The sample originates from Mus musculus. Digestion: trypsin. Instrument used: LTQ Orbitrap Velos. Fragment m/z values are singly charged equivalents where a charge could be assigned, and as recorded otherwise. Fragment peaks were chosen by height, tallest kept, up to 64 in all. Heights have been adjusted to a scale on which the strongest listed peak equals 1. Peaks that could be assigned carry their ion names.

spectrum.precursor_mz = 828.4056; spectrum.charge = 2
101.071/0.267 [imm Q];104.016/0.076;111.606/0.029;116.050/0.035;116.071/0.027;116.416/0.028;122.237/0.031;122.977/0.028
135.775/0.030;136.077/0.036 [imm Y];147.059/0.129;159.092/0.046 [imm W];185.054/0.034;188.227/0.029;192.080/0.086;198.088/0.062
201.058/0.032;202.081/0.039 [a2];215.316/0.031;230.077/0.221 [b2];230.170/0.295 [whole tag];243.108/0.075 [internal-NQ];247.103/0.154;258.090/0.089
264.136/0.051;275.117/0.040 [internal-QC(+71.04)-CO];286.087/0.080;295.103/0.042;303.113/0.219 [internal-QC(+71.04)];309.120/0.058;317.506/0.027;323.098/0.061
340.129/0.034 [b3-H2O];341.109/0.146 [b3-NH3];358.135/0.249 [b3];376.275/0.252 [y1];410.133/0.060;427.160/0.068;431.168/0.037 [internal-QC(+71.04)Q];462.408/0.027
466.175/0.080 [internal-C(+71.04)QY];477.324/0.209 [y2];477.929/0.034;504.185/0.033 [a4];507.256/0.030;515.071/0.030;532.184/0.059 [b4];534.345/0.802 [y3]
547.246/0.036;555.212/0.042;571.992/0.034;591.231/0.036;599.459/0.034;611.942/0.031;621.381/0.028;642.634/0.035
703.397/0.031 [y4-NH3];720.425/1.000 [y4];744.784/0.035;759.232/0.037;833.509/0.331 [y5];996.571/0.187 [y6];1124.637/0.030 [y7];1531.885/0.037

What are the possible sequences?
DNQC(+71.04)QYIWGTK(+229.16)
Probability: 0.99